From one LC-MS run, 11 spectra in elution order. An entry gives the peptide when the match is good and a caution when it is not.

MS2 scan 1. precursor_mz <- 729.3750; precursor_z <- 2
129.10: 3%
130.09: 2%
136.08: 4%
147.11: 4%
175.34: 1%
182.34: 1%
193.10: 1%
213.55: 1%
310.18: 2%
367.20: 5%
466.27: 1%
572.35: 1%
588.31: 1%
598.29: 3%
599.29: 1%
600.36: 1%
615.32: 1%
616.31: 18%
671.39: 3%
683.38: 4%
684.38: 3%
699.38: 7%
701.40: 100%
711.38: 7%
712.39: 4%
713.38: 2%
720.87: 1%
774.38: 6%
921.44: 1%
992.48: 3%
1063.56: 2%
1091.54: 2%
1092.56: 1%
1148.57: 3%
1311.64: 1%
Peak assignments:
147.11,y(1)
310.18,y(2)
367.20,y(3)
466.27,y(4)
684.38,y(6)
774.38,b(7)
921.44,b(8)
992.48,b(9)
1091.54,b(10)
1148.57,b(11)
1311.64,b(12)
129.10,y(1)-H2O
130.09,y(1)-NH3
599.29,y(11)-NH3 2+
1063.56,a(10)
720.87,prec-NH3 2+
136.08,immonium Y
Call: SRVTQSN[Deamidated]FAVGYK - very likely, 90%; SRVTQ[Deamidated]SNFAVGYK - long shot, 5%
Error: +3.0 ppm; Protein's organism: Mus musculus; Order not shown by the fragments: S1-N7

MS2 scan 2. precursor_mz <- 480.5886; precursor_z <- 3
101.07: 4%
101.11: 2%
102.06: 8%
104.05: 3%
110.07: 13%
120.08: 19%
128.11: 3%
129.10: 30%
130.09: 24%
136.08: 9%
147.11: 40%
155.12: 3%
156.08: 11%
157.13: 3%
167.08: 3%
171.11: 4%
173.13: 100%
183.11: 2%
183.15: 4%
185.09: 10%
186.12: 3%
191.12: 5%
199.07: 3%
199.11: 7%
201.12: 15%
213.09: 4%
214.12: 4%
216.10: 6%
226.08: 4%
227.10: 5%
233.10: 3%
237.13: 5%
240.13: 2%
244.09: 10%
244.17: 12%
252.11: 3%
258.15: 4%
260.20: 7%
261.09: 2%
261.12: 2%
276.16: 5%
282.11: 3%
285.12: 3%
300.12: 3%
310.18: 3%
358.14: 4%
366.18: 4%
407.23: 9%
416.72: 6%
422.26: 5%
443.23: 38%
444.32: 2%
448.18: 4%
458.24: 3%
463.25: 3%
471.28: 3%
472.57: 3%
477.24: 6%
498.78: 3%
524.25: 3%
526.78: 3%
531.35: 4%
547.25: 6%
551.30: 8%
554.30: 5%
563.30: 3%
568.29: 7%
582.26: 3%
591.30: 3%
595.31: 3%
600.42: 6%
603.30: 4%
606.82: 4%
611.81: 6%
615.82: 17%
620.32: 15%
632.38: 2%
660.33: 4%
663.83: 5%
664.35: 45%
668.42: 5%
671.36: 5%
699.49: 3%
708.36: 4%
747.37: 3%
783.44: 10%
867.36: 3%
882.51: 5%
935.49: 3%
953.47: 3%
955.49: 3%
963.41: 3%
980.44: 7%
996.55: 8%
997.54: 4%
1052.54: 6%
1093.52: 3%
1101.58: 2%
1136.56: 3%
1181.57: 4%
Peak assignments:
147.11,y(1)
260.20,y(2)
444.32,y(4)
531.35,y(5)
783.44,y(7)
882.51,y(8)
996.55,y(9)
498.78,y(9) 2+
563.30,y(10) 2+
620.32,y(11) 2+
201.12,b(2)
129.10,y(1)-H2O
130.09,y(1)-NH3
554.30,y(10)-H2O 2+
611.81,y(11)-NH3 2+
183.11,b(2)-H2O
173.13,a(2)
358.14,internal NEN
101.11,immonium K
102.06,immonium E
110.07,immonium H
Call: SLNENVDHSALLK - near certain, 99%
Error: +1.6 ppm; Protein's organism: Mus musculus; Order not shown by the fragments: S1-L2, D7-H8, A10-L11

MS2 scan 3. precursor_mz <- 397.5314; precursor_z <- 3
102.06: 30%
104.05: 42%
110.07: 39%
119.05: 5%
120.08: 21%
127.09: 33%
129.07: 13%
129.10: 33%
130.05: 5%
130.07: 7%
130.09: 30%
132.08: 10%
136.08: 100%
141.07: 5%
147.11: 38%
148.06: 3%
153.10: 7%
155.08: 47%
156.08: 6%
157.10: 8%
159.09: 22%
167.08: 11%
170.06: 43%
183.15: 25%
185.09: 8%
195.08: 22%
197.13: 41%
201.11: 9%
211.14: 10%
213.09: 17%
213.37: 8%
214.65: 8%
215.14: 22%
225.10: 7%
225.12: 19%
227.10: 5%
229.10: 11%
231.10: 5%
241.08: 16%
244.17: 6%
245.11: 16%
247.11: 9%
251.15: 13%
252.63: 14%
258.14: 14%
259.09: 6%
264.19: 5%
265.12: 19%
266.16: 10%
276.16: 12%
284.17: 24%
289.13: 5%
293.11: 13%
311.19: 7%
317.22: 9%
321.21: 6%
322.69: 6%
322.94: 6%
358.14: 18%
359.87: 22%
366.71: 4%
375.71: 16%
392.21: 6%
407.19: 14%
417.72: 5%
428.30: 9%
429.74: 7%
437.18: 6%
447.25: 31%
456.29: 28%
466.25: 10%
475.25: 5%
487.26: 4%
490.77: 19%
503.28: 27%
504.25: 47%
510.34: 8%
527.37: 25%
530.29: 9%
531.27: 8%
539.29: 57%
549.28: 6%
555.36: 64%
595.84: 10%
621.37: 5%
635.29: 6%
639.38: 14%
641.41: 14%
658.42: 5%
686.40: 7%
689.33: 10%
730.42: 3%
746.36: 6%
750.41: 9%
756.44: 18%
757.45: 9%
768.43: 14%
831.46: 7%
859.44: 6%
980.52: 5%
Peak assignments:
147.11,y(1)
284.17,y(2)
510.34,y(4)
639.38,y(5)
768.43,y(6)
466.25,y(7) 2+
259.09,b(2)
129.10,y(1)-H2O
130.09,y(1)-NH3
266.16,y(2)-H2O
621.37,y(5)-H2O
311.19,y(5)-H2O 2+
750.41,y(6)-H2O
375.71,y(6)-H2O 2+
241.08,b(2)-H2O
102.06,a(1)
231.10,a(2)
110.07,immonium H
136.08,immonium Y
Call: EEYEELLHK via the M+1 peak - near certain, 99%
Protein's organism: Mus musculus; Order not shown by the fragments: none

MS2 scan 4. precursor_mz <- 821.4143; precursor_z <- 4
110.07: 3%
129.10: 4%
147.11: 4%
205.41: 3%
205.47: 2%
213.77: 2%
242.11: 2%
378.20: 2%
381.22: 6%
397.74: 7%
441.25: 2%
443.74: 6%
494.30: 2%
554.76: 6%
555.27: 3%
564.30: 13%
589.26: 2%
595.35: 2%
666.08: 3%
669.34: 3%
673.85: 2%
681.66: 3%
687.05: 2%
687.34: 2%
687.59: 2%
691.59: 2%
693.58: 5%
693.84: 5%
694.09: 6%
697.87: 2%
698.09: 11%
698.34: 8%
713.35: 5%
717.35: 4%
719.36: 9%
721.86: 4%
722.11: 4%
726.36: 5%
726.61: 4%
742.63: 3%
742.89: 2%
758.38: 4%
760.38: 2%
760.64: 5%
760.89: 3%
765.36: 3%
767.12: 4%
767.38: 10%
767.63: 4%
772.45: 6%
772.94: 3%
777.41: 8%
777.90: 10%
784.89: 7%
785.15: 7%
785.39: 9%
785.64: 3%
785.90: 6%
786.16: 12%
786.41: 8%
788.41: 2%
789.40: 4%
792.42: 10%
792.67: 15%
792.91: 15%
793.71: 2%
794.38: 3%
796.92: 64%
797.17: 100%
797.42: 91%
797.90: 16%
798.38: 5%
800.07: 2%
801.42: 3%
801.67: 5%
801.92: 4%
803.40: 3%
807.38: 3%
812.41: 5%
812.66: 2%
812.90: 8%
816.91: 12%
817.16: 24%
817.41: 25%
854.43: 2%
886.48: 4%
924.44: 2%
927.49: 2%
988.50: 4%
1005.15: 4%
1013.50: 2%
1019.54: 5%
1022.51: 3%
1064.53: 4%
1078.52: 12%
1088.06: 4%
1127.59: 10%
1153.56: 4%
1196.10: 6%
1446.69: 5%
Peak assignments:
147.11,y(1)
381.22,y(3)
494.30,y(4)
595.35,y(5)
886.48,y(8)
443.74,y(8) 2+
1127.59,y(11)
564.30,y(11) 2+
1088.06,y(21) 2+
1196.10,y(23) 2+
1005.15,y(28) 3+
554.76,b(9) 2+
681.66,b(18) 3+
1078.52,b(19) 2+
719.36,b(19) 3+
1022.51,b(28) 3+
129.10,y(1)-H2O
1013.50,y(10)-NH3
397.74,b(7)-H3PO4 2+
441.25,b(8)-H3PO4 2+
796.92,prec-H3PO4 4+
816.91,prec-H2O 4+
817.16,prec-NH3 4+
242.11,internal PGS
378.20,internal TIY
669.34,internal PGHTIY
110.07,immonium H
797.17,prec-H3PO4 4+ M+1
797.42,prec-H3PO4 4+ M+2
817.41,prec-NH3 4+ M+1
Call: LRPTRTS[Phospho]SESIYSRPGSSIPGSPGHTIYAK - toss-up, 45%; LRPT[Phospho]RTSSESIYSRPGSSIPGSPGHTIYAK - long shot, 25%; LRPTRT[Phospho]SSESIYSRPGSSIPGSPGHTIYAK - long shot, 10%

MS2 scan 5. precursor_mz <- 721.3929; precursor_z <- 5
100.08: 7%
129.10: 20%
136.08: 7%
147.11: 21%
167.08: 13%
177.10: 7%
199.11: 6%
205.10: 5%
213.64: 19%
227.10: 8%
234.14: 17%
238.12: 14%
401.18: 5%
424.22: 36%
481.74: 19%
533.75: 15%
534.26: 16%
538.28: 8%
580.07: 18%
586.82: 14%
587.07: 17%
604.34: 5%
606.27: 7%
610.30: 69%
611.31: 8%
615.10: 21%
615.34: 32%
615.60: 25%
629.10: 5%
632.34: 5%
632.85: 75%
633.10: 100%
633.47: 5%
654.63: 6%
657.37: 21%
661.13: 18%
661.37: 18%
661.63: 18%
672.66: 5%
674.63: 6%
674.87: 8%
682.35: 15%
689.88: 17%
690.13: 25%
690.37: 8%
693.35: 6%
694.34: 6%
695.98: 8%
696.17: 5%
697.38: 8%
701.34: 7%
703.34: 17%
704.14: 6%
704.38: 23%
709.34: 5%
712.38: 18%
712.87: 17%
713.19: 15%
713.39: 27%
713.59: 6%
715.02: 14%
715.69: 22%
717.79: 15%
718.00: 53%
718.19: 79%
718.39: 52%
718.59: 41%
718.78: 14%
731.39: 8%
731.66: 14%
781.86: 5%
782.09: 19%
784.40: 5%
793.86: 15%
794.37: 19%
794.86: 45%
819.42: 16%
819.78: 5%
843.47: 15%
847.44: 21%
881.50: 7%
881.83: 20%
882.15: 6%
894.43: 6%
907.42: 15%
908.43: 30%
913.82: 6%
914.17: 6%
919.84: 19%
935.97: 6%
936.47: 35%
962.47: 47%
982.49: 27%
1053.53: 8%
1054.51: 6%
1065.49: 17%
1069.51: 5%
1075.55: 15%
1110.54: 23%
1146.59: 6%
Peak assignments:
147.11,y(1)
234.14,y(2)
847.44,y(8)
424.22,y(8) 2+
962.47,y(9)
481.74,y(9) 2+
1075.55,y(10)
538.28,y(10) 2+
1146.59,y(11)
682.35,b(6)
782.09,b(20) 3+
819.78,b(21) 3+
843.47,b(22) 3+
129.10,y(1)-H2O
717.79,prec-H2O 5+
718.00,prec-NH3 5+
Call: GLPREEPELRPRPPRPLESHLAIN[Deamidated]GSANRQSK - very likely, 90%
Error: +2.5 ppm; Protein's organism: Mus musculus; Order not shown by the fragments: G1-E6, P7-H20, G25-Q30

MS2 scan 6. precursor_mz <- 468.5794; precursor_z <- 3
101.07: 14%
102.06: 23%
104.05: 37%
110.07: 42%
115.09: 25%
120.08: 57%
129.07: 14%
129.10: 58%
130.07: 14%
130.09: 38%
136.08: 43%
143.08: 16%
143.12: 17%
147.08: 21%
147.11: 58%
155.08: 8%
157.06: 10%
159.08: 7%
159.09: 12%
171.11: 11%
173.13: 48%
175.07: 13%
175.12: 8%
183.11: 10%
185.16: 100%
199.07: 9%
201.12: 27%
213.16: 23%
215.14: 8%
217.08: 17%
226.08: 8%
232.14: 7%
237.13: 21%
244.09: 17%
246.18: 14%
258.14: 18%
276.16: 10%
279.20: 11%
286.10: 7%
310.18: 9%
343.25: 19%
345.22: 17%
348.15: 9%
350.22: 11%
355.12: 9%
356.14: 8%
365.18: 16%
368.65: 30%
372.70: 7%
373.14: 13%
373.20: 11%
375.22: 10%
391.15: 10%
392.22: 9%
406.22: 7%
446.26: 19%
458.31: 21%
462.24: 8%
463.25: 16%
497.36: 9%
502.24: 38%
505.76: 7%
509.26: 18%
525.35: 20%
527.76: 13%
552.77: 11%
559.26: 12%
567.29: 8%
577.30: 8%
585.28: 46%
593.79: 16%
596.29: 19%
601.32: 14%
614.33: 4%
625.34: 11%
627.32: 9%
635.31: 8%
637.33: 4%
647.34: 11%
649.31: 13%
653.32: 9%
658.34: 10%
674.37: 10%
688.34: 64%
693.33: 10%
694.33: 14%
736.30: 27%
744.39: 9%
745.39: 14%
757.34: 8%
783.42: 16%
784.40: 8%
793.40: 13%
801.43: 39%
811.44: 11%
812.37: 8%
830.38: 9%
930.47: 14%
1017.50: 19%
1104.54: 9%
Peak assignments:
147.11,y(1)
365.18,y(2)
502.24,y(3)
601.32,y(4)
688.34,y(5)
801.43,y(6)
930.47,y(7)
1017.50,y(8)
509.26,y(8) 2+
1104.54,y(9)
552.77,y(9) 2+
596.29,y(10) 2+
213.16,b(2)
129.10,y(1)-H2O
130.09,y(1)-NH3
348.15,y(2)-NH3
783.42,y(6)-H2O
784.40,y(6)-NH3
185.16,a(2)
391.15,internal SSSE
102.06,immonium E
110.07,immonium H
159.09,immonium W
Call: VLSSSEISVHW[Dioxidation]K - very likely, 90%
Error: +5.1 ppm; Protein's organism: Mus musculus; Order not shown by the fragments: V1-L2

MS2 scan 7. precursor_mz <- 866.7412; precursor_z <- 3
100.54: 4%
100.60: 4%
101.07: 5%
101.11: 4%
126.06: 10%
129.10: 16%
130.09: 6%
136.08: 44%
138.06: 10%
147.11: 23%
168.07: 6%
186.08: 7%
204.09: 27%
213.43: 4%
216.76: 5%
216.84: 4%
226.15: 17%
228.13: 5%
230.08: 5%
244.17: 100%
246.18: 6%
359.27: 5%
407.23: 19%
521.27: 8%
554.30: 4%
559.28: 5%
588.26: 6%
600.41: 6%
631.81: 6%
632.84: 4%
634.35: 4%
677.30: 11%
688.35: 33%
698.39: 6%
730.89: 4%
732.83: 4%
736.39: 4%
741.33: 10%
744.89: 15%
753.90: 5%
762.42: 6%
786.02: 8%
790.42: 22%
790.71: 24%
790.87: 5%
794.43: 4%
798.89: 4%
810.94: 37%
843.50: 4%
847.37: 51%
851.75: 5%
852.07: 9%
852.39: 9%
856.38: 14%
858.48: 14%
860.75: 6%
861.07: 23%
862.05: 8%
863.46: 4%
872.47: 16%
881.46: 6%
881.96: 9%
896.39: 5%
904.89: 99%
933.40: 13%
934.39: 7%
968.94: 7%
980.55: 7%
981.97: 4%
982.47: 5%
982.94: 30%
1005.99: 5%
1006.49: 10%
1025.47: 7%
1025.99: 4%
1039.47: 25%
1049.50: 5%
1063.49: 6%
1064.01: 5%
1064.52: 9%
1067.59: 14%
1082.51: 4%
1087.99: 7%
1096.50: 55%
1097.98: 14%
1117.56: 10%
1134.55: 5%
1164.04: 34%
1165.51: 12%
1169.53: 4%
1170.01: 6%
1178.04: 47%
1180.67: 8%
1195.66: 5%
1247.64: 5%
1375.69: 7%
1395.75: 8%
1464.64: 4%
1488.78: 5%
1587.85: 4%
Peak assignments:
147.11,y(1)
244.17,y(2)
407.23,y(3)
521.27,y(4)
634.35,y(5)
1117.56,y(10)
559.28,y(10) 2+
1005.99,y(17) 2+
230.08,b(2)
588.26,b(5)
677.30,b(11) 2+
741.33,b(12) 2+
847.37,b(14) 2+
904.89,b(15) 2+
933.40,b(16) 2+
982.94,b(17) 2+
1039.47,b(18) 2+
1096.50,b(19) 2+
1178.04,b(20) 2+
129.10,y(1)-H2O
130.09,y(1)-NH3
226.15,y(2)-H2O
1464.64,b(12)-NH3
732.83,b(12)-NH3 2+
896.39,b(15)-NH3 2+
1087.99,b(19)-NH3 2+
1169.53,b(20)-NH3 2+
861.07,prec-NH3 3+
228.13,internal LN
101.07,immonium Q
101.11,immonium K
136.08,immonium Y
1006.49,y(17) 2+ M+1
Call: NDVCRPGRYYEQPDN[Deamidated]GVLNYPK - near certain, 99%
Error: +1.9 ppm; Protein's organism: Mus musculus; Order not shown by the fragments: N1-D2, V3-R5, P6-E11, P13-D14

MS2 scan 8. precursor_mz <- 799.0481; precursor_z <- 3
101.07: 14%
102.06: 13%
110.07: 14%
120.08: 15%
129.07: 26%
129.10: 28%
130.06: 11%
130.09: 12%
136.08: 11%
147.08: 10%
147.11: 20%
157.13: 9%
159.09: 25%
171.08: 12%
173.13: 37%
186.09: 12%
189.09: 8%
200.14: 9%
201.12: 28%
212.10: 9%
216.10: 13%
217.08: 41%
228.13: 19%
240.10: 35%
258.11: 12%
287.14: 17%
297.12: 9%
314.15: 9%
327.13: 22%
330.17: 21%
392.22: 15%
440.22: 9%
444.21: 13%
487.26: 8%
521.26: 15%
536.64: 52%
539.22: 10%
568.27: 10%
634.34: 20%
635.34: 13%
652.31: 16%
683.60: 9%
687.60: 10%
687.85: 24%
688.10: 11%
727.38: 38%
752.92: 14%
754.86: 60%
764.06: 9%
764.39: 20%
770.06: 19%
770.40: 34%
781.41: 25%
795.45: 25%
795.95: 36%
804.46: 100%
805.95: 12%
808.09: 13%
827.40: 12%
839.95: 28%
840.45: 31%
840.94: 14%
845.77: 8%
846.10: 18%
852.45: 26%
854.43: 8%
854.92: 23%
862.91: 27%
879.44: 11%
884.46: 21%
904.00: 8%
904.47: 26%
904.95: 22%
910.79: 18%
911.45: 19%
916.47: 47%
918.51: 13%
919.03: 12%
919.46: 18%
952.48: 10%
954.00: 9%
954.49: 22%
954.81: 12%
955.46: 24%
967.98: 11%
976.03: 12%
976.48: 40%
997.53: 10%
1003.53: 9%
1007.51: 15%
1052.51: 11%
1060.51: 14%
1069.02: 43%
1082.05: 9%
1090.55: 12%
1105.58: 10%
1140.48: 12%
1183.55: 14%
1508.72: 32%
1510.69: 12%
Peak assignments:
147.11,y(1)
392.22,y(4)
521.26,y(5)
634.34,y(6)
781.41,y(7)
852.45,y(8)
955.46,y(9)
1183.55,y(11)
827.40,y(14) 2+
862.91,y(15) 2+
919.46,y(16) 2+
976.48,y(17) 2+
1069.02,y(19) 2+
258.11,b(2)
129.10,y(1)-H2O
130.09,y(1)-NH3
200.14,y(2)-H2O
201.12,y(2)-NH3
764.39,y(7)-NH3
967.98,y(17)-NH3 2+
1060.51,y(19)-NH3 2+
240.10,b(2)-H2O
297.12,b(3)-H2O
539.22,b(5)-H2O
652.31,b(6)-H2O
879.44,b(8)-H2O
440.22,b(8)-H2O 2+
1007.51,b(9)-H2O
102.06,a(1)
287.14,a(3)
314.15,internal QGQ
330.17,internal LES
101.07,immonium Q
120.08,immonium F
159.09,immonium W
Call: EQGQNLARQWNNCAFLESSAK via the M+1 peak - near certain, 99%
Protein's organism: Mus musculus; Order not shown by the fragments: E1-Q2, G3-Q4, R8-W10, S18-A20

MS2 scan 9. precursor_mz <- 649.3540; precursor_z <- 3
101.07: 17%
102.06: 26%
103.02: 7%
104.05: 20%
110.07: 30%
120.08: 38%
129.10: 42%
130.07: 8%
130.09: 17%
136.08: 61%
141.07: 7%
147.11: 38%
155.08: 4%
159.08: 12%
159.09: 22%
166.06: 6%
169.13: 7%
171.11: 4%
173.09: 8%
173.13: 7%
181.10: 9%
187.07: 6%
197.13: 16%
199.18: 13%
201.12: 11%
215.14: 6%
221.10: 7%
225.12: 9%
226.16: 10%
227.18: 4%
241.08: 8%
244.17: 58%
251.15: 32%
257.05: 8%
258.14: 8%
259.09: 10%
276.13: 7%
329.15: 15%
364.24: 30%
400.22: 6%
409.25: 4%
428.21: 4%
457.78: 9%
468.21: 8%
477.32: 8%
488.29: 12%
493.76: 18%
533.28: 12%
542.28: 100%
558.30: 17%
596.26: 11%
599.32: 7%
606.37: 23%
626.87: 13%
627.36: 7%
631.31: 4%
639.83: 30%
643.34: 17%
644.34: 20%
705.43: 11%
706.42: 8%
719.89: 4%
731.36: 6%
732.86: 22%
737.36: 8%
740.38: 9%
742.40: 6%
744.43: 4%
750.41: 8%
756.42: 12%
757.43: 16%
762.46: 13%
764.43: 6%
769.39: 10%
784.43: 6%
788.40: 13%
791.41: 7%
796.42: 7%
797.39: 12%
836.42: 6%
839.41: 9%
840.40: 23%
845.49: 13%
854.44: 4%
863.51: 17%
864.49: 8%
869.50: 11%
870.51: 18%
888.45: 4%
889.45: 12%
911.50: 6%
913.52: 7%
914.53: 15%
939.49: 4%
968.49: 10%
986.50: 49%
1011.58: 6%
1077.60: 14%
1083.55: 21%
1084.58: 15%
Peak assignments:
147.11,y(1)
244.17,y(2)
488.29,y(4)
731.36,y(6)
788.40,y(7)
889.45,y(8)
986.50,y(9)
493.76,y(9) 2+
1083.55,y(10)
542.28,y(10) 2+
251.15,b(2)
364.24,b(3)
477.32,b(4)
606.37,b(5)
705.43,b(6)
762.46,b(7)
863.51,b(8)
129.10,y(1)-H2O
130.09,y(1)-NH3
226.16,y(2)-H2O
599.32,y(5)-NH3
968.49,y(9)-H2O
533.28,y(10)-H2O 2+
744.43,b(7)-H2O
845.49,b(8)-H2O
643.34,prec-H2O 3+
141.07,internal GT-H2O
159.08,internal GT
199.18,internal II-CO
227.18,internal II
258.14,internal VGT
468.21,internal PPTGN[Deamidated]
101.07,immonium Q
102.06,immonium E
110.07,immonium H
120.08,immonium F
Call: LHIIEVGTPPTGN[Deamidated]QPFPK - very likely, 90%; LHIIEVGTPPTGNQ[Deamidated]PFPK - long shot, 5%
Error: +4.8 ppm; Order not shown by the fragments: L1-H2, N13-Q14, P15-F16

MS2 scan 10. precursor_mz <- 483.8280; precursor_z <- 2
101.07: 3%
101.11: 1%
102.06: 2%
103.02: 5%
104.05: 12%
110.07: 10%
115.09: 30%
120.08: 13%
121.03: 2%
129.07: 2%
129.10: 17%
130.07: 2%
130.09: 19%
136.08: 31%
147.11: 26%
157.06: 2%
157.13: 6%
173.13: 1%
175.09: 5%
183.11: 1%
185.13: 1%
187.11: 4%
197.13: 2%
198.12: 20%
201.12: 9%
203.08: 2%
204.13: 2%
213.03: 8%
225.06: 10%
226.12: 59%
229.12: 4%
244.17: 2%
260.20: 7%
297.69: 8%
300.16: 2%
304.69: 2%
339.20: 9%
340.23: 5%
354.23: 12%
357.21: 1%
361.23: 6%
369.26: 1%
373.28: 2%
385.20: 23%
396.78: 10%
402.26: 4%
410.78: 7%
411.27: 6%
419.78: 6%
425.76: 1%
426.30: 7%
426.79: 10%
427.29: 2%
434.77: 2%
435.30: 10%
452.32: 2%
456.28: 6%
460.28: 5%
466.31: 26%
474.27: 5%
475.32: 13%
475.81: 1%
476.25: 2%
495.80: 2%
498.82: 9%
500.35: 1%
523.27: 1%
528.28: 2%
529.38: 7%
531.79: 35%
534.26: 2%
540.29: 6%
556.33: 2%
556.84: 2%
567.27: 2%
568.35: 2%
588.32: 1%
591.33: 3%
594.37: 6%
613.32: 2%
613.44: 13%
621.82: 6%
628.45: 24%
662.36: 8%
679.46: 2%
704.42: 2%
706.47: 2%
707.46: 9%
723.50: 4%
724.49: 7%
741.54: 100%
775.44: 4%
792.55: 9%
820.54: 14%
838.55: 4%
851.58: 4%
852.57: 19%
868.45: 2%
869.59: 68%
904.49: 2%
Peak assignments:
147.11,y(1)
260.20,y(2)
373.28,y(3)
529.38,y(4)
628.45,y(5)
741.54,y(6)
869.59,y(7)
435.30,y(7) 2+
226.12,b(2)
339.20,b(3)
594.37,b(5)
297.69,b(5) 2+
707.46,b(6)
354.23,b(6) 2+
820.54,b(7)
410.78,b(7) 2+
129.10,y(1)-H2O
130.09,y(1)-NH3
852.57,y(7)-NH3
426.79,y(7)-NH3 2+
402.26,b(7)-NH3 2+
198.12,a(2)
679.46,a(6)
792.55,a(7)
475.32,prec-NH3 2+
369.26,internal LVR
101.07,immonium Q
101.11,immonium K
Call: PQLVRILK - near certain, 99%
Error: +3.0 ppm; Protein's organism: Mus musculus; Order not shown by the fragments: none

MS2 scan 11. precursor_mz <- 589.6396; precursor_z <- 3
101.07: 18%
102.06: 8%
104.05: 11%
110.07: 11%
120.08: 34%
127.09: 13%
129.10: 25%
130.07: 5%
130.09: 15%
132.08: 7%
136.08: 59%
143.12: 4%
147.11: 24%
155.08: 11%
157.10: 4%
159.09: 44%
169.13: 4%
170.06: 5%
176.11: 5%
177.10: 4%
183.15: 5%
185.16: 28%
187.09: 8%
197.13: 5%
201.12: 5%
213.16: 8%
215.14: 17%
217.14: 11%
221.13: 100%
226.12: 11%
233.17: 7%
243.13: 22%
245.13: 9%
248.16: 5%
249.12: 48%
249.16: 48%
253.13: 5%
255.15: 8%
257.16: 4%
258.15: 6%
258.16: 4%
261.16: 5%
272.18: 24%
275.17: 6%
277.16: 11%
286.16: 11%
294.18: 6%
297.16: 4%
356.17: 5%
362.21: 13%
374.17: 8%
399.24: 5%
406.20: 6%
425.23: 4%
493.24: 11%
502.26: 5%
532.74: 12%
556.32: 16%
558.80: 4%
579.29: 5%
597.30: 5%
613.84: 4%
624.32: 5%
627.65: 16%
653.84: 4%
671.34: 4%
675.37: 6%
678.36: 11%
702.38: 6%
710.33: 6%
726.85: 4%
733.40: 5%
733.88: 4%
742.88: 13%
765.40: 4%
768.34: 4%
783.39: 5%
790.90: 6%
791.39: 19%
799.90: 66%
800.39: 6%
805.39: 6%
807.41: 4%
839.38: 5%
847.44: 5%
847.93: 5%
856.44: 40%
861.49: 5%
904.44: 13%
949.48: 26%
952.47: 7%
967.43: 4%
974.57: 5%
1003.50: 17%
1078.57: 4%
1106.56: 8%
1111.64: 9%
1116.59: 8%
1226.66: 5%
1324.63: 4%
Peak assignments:
147.11,y(1)
294.18,y(2)
425.23,y(3)
675.37,y(5)
904.44,y(7)
1003.50,y(8)
502.26,y(8) 2+
1116.59,y(9)
558.80,y(9) 2+
624.32,y(10) 2+
277.16,b(2)
406.20,b(3)
671.34,b(11) 2+
129.10,y(1)-H2O
130.09,y(1)-NH3
493.24,y(8)-H2O 2+
249.16,a(2)
356.17,internal ELM-H2O
374.17,internal ELM
102.06,immonium E
104.05,immonium M
110.07,immonium H
120.08,immonium F
136.08,immonium Y
Call: YIELMIVNDHLMFK via the M+1 peak - near certain, 98%
Protein's organism: Mus musculus; Order not shown by the fragments: Y1-I2, N8-D9, H10-L11

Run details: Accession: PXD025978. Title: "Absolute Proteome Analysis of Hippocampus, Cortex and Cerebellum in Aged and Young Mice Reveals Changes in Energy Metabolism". The sample is from Mus musculus. The sample: strain: C57BL/10J; extract: SDS lysate, MED FASP LysC and trypsin digest. The protein sample was treated with trypsin for digestion. Recorded with HCD fragmentation (instrument: Q Exactive HF).